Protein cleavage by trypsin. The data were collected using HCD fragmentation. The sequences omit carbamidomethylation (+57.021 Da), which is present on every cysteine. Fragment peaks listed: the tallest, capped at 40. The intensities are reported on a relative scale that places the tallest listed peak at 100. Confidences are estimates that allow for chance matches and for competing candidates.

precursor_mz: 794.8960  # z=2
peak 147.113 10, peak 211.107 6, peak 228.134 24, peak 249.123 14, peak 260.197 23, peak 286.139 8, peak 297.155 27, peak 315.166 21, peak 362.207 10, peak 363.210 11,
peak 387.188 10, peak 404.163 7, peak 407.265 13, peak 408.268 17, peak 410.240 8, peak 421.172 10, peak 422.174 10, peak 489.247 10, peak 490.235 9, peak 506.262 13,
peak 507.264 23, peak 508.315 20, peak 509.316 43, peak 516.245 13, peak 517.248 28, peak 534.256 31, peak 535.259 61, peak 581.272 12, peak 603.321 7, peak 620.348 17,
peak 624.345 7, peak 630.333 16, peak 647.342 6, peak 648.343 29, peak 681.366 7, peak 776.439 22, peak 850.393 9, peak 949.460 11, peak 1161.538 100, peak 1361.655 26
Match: VQSLPDVEETQTSR
Conf.: high, 90%
Runners-up: none found
Calculated mass: 1587.7740 Da; Bonds covered: 5 of 13
Matched peaks: b2-NH3 = 211.107, b2 = 228.134, b3-H2O = 297.155, b3 = 315.166, b4-H2O = 410.240, y10++ = 581.272, y7 = 850.393, y8 = 949.460, y10 = 1161.538, y12 = 1361.655